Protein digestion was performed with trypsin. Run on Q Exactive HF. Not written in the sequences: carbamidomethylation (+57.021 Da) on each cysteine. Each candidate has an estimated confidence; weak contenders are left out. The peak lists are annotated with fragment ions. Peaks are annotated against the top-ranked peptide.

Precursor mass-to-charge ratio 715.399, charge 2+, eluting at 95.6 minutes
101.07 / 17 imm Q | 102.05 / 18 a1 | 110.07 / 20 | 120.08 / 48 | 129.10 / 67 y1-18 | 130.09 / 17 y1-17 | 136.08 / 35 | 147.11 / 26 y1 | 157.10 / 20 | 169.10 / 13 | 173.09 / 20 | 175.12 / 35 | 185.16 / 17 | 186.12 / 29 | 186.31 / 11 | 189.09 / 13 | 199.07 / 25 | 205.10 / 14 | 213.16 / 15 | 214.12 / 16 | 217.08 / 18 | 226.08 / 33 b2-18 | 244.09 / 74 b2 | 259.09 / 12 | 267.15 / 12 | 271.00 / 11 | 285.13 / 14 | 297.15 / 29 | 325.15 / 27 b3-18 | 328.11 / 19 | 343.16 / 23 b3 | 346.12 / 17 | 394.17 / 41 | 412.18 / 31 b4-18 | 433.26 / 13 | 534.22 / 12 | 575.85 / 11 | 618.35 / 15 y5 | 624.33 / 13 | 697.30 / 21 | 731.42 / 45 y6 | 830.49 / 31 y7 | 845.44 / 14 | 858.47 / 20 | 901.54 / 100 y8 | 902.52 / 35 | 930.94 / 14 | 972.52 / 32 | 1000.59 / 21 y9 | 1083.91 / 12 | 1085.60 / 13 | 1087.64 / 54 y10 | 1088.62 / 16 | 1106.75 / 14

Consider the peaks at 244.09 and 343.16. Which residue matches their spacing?
The separation is 99.07, consistent with valine (V) at residue mass 99.07.

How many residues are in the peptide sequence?
Residues: 13.

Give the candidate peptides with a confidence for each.
ENVSVAVLQETIK, 99%

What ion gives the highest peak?
m/z 901.54 is assigned as y8, that is, the last 8 residues (AVLQETIK), charge 1+.

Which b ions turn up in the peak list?
b2 and b3.